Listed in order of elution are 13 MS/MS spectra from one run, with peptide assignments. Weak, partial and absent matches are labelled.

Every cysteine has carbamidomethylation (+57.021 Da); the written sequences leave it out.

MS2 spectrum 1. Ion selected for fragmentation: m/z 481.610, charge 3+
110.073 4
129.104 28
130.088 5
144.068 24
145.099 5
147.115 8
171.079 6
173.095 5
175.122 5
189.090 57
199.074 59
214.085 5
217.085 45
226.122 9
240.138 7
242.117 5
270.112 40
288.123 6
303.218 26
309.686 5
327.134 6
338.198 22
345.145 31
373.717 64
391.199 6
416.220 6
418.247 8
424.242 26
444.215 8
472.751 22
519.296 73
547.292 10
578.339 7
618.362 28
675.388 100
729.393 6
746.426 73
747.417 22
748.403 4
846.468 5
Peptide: EKPQIVEDDKLK picked at isotope +1 - very weak or QYITTTAKFRGR picked at isotope +1 - very weak
Precursor neutral mass: 1441.808 Da (M+1 peak)
Assignments, taking the likeliest candidate: 130.09 (y1-NH3) | 147.12 (y1) | 240.14 (b2-H2O) | 578.34 (b5-H2O) | 846.47 (y7)

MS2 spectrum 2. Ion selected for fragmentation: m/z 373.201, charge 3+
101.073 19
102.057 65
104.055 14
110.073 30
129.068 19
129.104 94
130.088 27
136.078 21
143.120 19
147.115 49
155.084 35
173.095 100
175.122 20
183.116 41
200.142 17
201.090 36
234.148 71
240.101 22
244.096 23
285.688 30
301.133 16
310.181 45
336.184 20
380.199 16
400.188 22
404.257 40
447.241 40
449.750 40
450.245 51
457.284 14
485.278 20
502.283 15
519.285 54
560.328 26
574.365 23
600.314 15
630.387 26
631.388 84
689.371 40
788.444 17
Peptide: AEQVEIHYK picked at isotope +1 - very strong
Share of listed intensity explained: 53%
Bonds covered: 7 of 8
Precursor neutral mass: 1116.581 Da (M+1 peak)
Assignments: 101.07 (imm Q) | 102.06 (imm E) | 110.07 (imm H) | 129.10 (y1-H2O) | 130.09 (y1-NH3) | 136.08 (imm Y) | 147.12 (y1) | 173.10 (a2) | 201.09 (b2) | 310.18 (y2) | 336.18 (y5-H2O(2+)) | 380.20 (internal-EIH) | 447.24 (y3) | 449.75 (y7-H2O(2+)) | 450.25 (y7-NH3(2+)) | 560.33 (y4) | 689.37 (y5) | 788.44 (y6)

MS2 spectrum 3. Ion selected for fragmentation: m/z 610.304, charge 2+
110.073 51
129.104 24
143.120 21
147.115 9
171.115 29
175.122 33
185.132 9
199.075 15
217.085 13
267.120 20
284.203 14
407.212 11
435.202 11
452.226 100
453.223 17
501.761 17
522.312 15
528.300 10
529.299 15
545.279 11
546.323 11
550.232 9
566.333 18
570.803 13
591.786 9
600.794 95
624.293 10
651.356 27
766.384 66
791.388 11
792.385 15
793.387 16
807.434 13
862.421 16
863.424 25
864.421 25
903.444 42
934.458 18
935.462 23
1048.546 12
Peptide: ESVHDETFVR picked at isotope +1 - very strong
Share of listed intensity explained: 55%
Bonds covered: 7 of 9
Precursor neutral mass: 1218.593 Da (M+1 peak)
Assignments: 110.07 (imm H) | 175.12 (y1) | 199.08 (b2-H2O) | 217.09 (b2) | 435.20 (b4-H2O) | 452.23 (y7(2+)) | 501.76 (y8(2+)) | 522.31 (y4) | 545.28 (y9(2+)) | 550.23 (b5-H2O) | 600.79 (parent-H2O(2+)) | 651.36 (y5) | 766.38 (y6) | 903.44 (y7)

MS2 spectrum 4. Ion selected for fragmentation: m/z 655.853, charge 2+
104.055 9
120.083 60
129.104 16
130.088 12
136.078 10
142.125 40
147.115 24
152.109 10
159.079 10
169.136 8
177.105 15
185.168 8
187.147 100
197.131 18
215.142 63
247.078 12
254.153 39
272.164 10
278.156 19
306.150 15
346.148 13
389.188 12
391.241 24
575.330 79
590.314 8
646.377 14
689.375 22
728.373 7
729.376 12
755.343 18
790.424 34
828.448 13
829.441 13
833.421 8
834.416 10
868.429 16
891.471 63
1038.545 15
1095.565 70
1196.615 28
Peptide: ITGFTTNPSLMK picked at isotope +1 - very strong
Share of listed intensity explained: 75%
Bonds covered: 10 of 11
Precursor neutral mass: 1309.691 Da (M+1 peak)
Assignments: 104.06 (imm M) | 120.08 (imm F) | 129.10 (y1-H2O) | 130.09 (y1-NH3) | 147.12 (y1) | 159.08 (internal-TG) | 187.15 (a2) | 197.13 (b2-H2O) | 215.14 (b2) | 254.15 (b3-H2O) | 272.16 (b3) | 278.16 (y2) | 306.15 (internal-TGF) | 391.24 (y3) | 575.33 (y5) | 689.38 (y6) | 790.42 (y7) | 891.47 (y8) | 1038.55 (y9) | 1095.57 (y10) | 1196.62 (y11)

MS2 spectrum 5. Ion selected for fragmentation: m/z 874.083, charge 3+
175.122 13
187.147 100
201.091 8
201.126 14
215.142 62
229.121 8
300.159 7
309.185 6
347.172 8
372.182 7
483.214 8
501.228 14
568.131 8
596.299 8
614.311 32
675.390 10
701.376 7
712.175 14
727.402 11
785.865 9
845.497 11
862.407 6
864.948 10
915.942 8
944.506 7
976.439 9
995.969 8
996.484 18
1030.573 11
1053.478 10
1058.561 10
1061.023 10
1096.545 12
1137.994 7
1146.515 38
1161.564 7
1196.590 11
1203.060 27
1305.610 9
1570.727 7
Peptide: TIIGEDCFIGAHSEINNCQIGDR picked at isotope +1 - strong
Share of listed intensity explained: 55%
Bonds covered: 11 of 22
Precursor neutral mass: 2619.227 Da (M+1 peak)
Assignments: 175.12 (y1) | 187.15 (a2) | 215.14 (b2) | 300.16 (internal-IGE) | 347.17 (y3) | 785.87 (y14(2+)) | 862.41 (y7) | 915.94 (y16(2+)) | 976.44 (y8) | 995.97 (y17(2+)) | 1053.48 (y18(2+)) | 1137.99 (y20-NH3(2+)) | 1146.52 (y20(2+)) | 1203.06 (y21(2+)) | 1305.61 (y11) | 1570.73 (y14)

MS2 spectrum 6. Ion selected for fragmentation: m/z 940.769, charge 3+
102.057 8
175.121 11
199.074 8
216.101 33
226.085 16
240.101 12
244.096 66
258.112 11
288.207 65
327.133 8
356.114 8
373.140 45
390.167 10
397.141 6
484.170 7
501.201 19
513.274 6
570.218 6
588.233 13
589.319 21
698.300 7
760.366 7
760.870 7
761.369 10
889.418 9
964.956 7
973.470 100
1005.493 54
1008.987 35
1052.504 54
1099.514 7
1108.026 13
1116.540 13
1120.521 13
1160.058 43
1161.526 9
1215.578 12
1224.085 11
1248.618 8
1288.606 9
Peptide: NEEQSQSAPASNQAEKDPFGDWDIR picked at isotope +1 - very strong
Share of listed intensity explained: 91%
Bonds covered: 15 of 24
Precursor neutral mass: 2819.285 Da (M+1 peak)
Assignments: 102.06 (imm E) | 175.12 (y1) | 216.10 (a2) | 226.09 (b2-H2O) | 240.10 (internal-EQ-H2O) | 244.10 (b2) | 258.11 (internal-EQ) | 288.21 (y2) | 356.11 (b3-NH3) | 373.14 (b3) | 484.17 (b4-NH3) | 501.20 (b4) | 570.22 (b5-H2O) | 588.23 (b5) | 589.32 (y4) | 761.37 (y6) | 889.42 (y15(2+)) | 964.96 (y17-NH3(2+)) | 973.47 (y17(2+)) | 1005.49 (y8) | 1008.99 (y18(2+)) | 1052.50 (y19(2+)) | 1108.03 (y20-NH3(2+)) | 1116.54 (y20(2+)) | 1120.52 (y9) | 1160.06 (y21(2+)) | 1215.58 (y22-NH3(2+)) | 1224.09 (y22(2+)) | 1248.62 (y10) | 1288.61 (y23(2+))

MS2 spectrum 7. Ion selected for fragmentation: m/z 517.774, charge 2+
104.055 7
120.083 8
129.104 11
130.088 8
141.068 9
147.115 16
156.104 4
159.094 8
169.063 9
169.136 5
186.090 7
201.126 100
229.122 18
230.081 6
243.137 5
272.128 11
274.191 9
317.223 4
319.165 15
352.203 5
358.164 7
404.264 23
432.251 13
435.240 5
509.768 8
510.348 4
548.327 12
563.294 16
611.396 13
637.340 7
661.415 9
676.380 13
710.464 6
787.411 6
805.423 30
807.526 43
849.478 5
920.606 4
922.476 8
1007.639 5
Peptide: DIEIMLGDK picked at isotope +1 - very strong
Share of listed intensity explained: 53%
Bonds covered: 6 of 8
Precursor neutral mass: 1033.533 Da (M+1 peak)
Assignments: 104.06 (imm M) | 129.10 (y1-H2O) | 130.09 (y1-NH3) | 147.12 (y1) | 201.13 (a2) | 229.12 (b2) | 243.14 (internal-IE) | 319.17 (y3) | 358.16 (b3) | 432.25 (y4) | 563.29 (y5) | 676.38 (y6) | 787.41 (y7-H2O) | 805.42 (y7)

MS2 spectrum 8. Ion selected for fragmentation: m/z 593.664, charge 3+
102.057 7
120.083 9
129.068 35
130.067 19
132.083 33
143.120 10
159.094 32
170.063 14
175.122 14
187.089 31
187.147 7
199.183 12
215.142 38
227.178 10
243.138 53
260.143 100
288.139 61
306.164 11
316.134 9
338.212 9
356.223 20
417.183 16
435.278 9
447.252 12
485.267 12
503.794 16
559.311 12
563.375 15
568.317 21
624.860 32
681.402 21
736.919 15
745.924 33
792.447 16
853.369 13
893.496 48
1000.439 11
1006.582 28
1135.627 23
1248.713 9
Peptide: TWELLEITNDKFIR picked at isotope +1 - very strong
Share of listed intensity explained: 80%
Bonds covered: 10 of 13
Precursor neutral mass: 1777.970 Da (M+1 peak)
Assignments: 102.06 (imm E) | 120.08 (imm F) | 159.09 (imm W) | 175.12 (y1) | 187.15 (internal-IT-CO) | 199.18 (internal-LL-CO) | 215.14 (internal-IT) | 227.18 (internal-LL) | 243.14 (internal-EL) | 260.14 (a2) | 288.14 (b2) | 316.13 (internal-WE) | 338.21 (internal-ELL-H2O) | 356.22 (internal-ELL) | 417.18 (b3) | 435.28 (y3) | 447.25 (y7(2+)) | 485.27 (internal-ELLE) | 503.79 (y8(2+)) | 559.31 (y9-H2O(2+)) | 563.38 (y4) | 568.32 (y9(2+)) | 624.86 (y10(2+)) | 681.40 (y11(2+)) | 736.92 (y12-H2O(2+)) | 745.92 (y12(2+)) | 792.45 (y6) | 893.50 (y7) | 1006.58 (y8) | 1135.63 (y9) | 1248.71 (y10)

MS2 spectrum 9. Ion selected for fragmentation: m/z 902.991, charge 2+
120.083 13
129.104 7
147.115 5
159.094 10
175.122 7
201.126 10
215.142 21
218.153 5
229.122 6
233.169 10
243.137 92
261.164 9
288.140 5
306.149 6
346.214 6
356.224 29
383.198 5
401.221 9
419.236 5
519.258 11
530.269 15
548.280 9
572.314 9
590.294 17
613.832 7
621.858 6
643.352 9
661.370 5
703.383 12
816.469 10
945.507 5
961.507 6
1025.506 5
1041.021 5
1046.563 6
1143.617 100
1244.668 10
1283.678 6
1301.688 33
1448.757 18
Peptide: IEIFGTPTELLATNER picked at isotope +1 - very strong
Share of listed intensity explained: 81%
Bonds covered: 12 of 15
Precursor neutral mass: 1803.967 Da (M+1 peak)
Assignments: 120.08 (imm F) | 175.12 (y1) | 215.14 (a2) | 233.17 (internal-IF-CO) | 243.14 (b2) | 261.16 (internal-IF) | 288.14 (internal-FGT-H2O) | 306.15 (internal-FGT) | 356.22 (b3) | 419.24 (internal-IFGT) | 519.26 (y4) | 572.31 (y10(2+)) | 590.29 (y5) | 613.83 (y11-H2O(2+)) | 643.35 (b6-H2O) | 661.37 (b6) | 703.38 (y6) | 816.47 (y7) | 945.51 (y8) | 1046.56 (y9) | 1143.62 (y10) | 1244.67 (y11) | 1283.68 (y12-H2O) | 1301.69 (y12) | 1448.76 (y13)

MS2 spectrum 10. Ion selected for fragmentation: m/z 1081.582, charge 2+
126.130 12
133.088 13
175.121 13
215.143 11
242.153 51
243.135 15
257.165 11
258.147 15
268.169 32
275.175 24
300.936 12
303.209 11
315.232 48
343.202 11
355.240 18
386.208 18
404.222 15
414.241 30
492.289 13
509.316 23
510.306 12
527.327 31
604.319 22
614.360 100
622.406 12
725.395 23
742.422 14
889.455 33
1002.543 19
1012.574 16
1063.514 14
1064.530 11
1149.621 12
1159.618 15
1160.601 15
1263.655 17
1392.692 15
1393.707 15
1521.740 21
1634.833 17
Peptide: ATIQLLEENFIM[Oxidation]QPLEQK picked at isotope +1 - very strong
Share of listed intensity explained: 76%
Bonds covered: 12 of 17
Precursor neutral mass: 2161.149 Da (M+1 peak)
Assignments: 215.14 (internal-TI) | 242.15 (internal-IQ) | 243.14 (internal-LE) | 257.17 (y2-H2O) | 258.15 (y2-NH3) | 268.17 (b3-H2O) | 275.18 (y2) | 343.20 (internal-TIQ) | 355.24 (internal-IQL) | 386.21 (y3-H2O) | 404.22 (y3) | 414.24 (b4) | 509.32 (b5-H2O) | 510.31 (b5-NH3) | 527.33 (b5) | 614.36 (y5) | 622.41 (b6-H2O) | 725.40 (y6-NH3) | 742.42 (y6) | 889.46 (y7) | 1002.54 (y8) | 1149.62 (y9) | 1159.62 (b10) | 1263.66 (y10) | 1392.69 (y11) | 1393.71 (y11 iso1) | 1521.74 (y12) | 1634.83 (y13)

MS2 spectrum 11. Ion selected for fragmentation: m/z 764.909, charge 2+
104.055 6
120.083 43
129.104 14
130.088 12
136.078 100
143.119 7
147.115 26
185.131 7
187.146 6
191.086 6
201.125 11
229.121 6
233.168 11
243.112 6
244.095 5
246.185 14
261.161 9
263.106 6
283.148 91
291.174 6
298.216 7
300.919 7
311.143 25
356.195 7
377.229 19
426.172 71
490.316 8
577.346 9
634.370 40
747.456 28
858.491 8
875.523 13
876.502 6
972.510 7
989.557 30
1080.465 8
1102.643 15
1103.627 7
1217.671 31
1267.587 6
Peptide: YFDLNQLGSIMVK picked at isotope +1 - very strong
Share of listed intensity explained: 84%
Bonds covered: 10 of 12
Precursor neutral mass: 1527.803 Da (M+1 peak)
Assignments: 104.06 (imm M) | 120.08 (imm F) | 129.10 (y1-H2O) | 130.09 (y1-NH3) | 136.08 (imm Y) | 147.12 (y1) | 201.13 (internal-SI) | 229.12 (internal-DL) | 243.11 (internal-NQ) | 246.19 (y2) | 263.11 (internal-FD) | 283.15 (a2) | 311.14 (b2) | 356.20 (internal-LNQ) | 377.23 (y3) | 426.17 (b3) | 490.32 (y4) | 577.35 (y5) | 634.37 (y6) | 747.46 (y7) | 858.49 (y8-NH3) | 989.56 (y9) | 1102.64 (y10) | 1217.67 (y11)

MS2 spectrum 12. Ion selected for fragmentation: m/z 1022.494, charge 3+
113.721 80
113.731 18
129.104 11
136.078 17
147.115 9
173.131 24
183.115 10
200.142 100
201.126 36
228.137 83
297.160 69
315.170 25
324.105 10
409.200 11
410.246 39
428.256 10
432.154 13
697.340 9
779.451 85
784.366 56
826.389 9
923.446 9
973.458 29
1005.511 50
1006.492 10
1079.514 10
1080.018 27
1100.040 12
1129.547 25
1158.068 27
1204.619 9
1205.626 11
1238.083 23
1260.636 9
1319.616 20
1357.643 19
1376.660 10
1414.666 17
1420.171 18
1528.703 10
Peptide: NISLYCGVDPTGDSMHIGHLIPFMMMK picked at isotope +1 - strong
Share of listed intensity explained: 53%
Bonds covered: 8 of 26
Precursor neutral mass: 3064.460 Da (M+1 peak)
Assignments: 129.10 (y1-H2O) | 136.08 (imm Y) | 147.12 (y1) | 173.13 (internal-IS-CO) | 183.12 (internal-IS-H2O) | 200.14 (a2) | 201.13 (internal-IS) | 228.14 (b2) | 297.16 (b3-H2O) | 315.17 (b3) | 324.11 (internal-YC) | 409.20 (y3) | 410.25 (b4-H2O) | 428.26 (b4) | 784.37 (y6) | 1079.51 (y19(2+)) | 1080.02 (y19(2+) iso1) | 1204.62 (y10) | 1205.63 (y10 iso1)

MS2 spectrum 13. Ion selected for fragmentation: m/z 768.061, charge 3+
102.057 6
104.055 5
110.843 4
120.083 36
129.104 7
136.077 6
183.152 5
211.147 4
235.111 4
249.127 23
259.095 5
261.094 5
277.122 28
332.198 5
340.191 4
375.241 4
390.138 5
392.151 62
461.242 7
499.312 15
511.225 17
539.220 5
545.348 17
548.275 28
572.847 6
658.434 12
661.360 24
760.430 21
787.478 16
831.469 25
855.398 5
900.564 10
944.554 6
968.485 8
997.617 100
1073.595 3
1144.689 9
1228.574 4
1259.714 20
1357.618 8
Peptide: AKEFSYEIMEEIAVLSENAK picked at isotope +1 - very strong
Share of listed intensity explained: 36%
Bonds covered: 10 of 19
Precursor neutral mass: 2301.161 Da (M+1 peak)
Assignments: 102.06 (imm E) | 104.06 (imm M) | 120.08 (imm F) | 129.10 (y1-H2O) | 136.08 (imm Y) | 332.20 (y3) | 390.14 (internal-MEE) | 461.24 (y4) | 548.28 (y5) | 661.36 (y6) | 760.43 (y7) | 831.47 (y8) | 855.40 (b7) | 944.55 (y9) | 968.49 (b8) | 1073.60 (y10) | 1228.57 (b10) | 1357.62 (b11)

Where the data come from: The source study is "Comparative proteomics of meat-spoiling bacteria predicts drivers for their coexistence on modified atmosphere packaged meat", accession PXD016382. The sample: material: bacterial cells; medium: meat simulation medium; time: exponential growth phase. Digestion: trypsin. Acquired on Q Exactive HF-X with HCD.